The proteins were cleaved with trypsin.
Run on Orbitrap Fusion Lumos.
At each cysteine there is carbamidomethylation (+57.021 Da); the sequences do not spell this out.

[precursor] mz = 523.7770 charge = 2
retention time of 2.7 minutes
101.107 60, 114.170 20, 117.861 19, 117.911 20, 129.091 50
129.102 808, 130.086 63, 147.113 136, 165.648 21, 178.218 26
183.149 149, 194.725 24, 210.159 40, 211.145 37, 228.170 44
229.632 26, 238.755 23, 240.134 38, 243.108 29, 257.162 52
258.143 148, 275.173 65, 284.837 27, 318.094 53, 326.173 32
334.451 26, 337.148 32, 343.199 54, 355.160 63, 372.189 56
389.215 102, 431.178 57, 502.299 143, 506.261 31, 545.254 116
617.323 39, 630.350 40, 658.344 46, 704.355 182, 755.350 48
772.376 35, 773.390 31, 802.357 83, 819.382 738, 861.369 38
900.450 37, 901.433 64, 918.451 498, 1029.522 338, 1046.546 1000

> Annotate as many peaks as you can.
147.113 = y1 +K; 275.173 = y2 +Q; 389.215 = y3 +N; 502.299 = y4 +L; 617.323 = y5 +D; 704.355 = y6 +S; 819.382 = y7 +D; 918.451 = y8 +V; 228.170 = b2 +KV; 343.199 = b3 +D; 545.254 = b5 +SD; 658.344 = b6 +L; 772.376 = b7 +N; 900.450 = b8 +Q; 129.102 = y1-H2O; 130.086 = y1-NH3; 257.162 = y2-H2O; 258.143 = y2-NH3; 372.189 = y3-NH3; 802.357 = y7-NH3; 901.433 = y8-NH3; 210.159 = b2-H2O; 211.145 = b2-NH3; 326.173 = b3-NH3; 755.350 = b7-NH3; 101.107 = a1; 1046.546 = precursor; 243.108 = internal-NQ; 318.094 = internal-DSD; 431.178 = internal-DSDL

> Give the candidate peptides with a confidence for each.
KVDSDLNQK
ID confidence: very high

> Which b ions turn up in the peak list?
b2, b3, b5, b6, b7 and b8.

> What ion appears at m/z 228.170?
m/z 228.170 corresponds to b2, i.e. the first 2 residues (KV), charge 1+.

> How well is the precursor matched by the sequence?
The error is -0.9 ppm relative to the theoretical m/z of 523.7775.

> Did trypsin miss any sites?
1 (after K1).